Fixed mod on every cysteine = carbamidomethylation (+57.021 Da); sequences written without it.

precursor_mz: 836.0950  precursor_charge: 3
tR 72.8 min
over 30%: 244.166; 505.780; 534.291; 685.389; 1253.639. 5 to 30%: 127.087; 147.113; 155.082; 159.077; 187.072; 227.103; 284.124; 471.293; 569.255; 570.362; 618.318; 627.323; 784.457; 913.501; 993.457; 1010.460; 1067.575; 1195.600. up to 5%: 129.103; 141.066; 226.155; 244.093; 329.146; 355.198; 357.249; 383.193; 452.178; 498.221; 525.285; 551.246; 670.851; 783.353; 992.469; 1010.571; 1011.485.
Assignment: (+43.01)-MPKFSMPGFKGEGREVDVNLPK
Estimated confidence: 90%
Modifications: carbamylation on the N-terminus
Chemical formula: C111H176N30O32S2
Calculated mass: 2505.2508 Da
Explained intensity: 48%
Protein: Neuroblast differentiation-associated protein AHNAK (AHNAK, Q09666)
Protein's organism: Homo sapiens
Precursor neutral mass: 2505.263 Da
Stretches of unproven order: M1-R14
Fragment annotation:
- y1, 147.113
- y2, 244.166
- y3, 357.249
- y4, 471.293
- y5, 570.362
- y6, 685.389
- y7, 784.457
- y8, 913.501
- y1-H2O, 129.103
- y2-H2O, 226.155
- precursor^2, 1253.639
- int GEG, 244.093
- int DVN, 329.146

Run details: This sample is of Homo sapiens origin. Recorded for this sample: material: saliva; clinical group: healthy; fraction: 1. Enzymatic digestion was performed using trypsin. The method of fragmentation was HCD.